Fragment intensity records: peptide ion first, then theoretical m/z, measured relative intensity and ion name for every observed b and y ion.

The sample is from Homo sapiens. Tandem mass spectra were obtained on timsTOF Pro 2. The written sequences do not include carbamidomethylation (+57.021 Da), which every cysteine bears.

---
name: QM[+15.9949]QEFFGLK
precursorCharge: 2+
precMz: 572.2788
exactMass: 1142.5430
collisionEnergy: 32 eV
mz: [740.398, 317.218, 868.456, 464.287, 404.160, 611.355, 260.197, 680.271]
I: [100, 94, 91, 90, 88, 77, 48, 25]
annotation: ["y6", "y3", "y7", "y4", "b3", "y5", "y2", "b5"]

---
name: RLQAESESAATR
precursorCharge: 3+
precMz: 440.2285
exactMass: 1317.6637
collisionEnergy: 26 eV
mz: [505.273, 398.251, 598.331, 721.348, 685.363, 347.204, 418.241, 469.288, 634.315, 276.167, 270.192, 814.405, 850.390, 921.427, 901.437, 972.474]
I: [100, 68, 45, 45, 40, 36, 30, 28, 26, 15, 15, 9, 9, 9, 6, 3]
annotation: ["y5", "b3", "b5", "y7", "b6", "y3", "y4", "b4", "y6", "y2", "b2", "b7", "y8", "y9", "b8", "b9"]

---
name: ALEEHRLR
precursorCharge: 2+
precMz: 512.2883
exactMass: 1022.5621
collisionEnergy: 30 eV
mz: [444.304, 736.374, 581.363, 443.214, 849.458, 710.406, 839.448, 580.273]
I: [100, 86, 65, 54, 46, 44, 37, 22]
annotation: ["y3", "b6", "y4", "b4", "b7", "y5", "y6", "b5"]

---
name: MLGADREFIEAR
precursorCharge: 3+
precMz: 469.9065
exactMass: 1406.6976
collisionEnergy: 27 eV
mz: [582.294, 246.156, 638.836, 764.394, 644.318, 1033.514, 460.751, 635.351, 488.283, 553.783, 375.199, 920.429, 581.782]
I: [100, 32, 32, 29, 19, 18, 17, 15, 14, 11, 10, 9, 5]
annotation: ["y10++", "y2", "y11++", "y6", "b6", "b9", "y7++", "y5", "y4", "y9++", "y3", "b8", "b10++"]

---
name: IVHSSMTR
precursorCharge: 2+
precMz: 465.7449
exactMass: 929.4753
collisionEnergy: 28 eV
mz: [581.271, 718.330, 494.239, 350.219, 437.251, 407.207, 817.398]
I: [100, 91, 36, 31, 26, 19, 13]
annotation: ["y5", "y6", "y4", "b3", "b4", "y3", "y7"]

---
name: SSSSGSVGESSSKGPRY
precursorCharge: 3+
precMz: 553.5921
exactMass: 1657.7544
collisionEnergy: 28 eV
mz: [620.352, 786.368, 534.259, 492.257, 707.383, 441.227, 742.852, 794.416, 699.336, 1010.490, 583.794, 627.310, 435.235, 505.749, 1067.512, 655.820, 881.448, 1166.580]
I: [100, 97, 90, 70, 61, 60, 59, 49, 46, 46, 44, 43, 43, 41, 39, 25, 12, 6]
annotation: ["y5", "y16++", "y10++", "y4", "y6", "y8++", "y15++", "y7", "y14++", "y9", "y11++", "y12++", "y3", "y9++", "y10", "y13++", "y8", "y11"]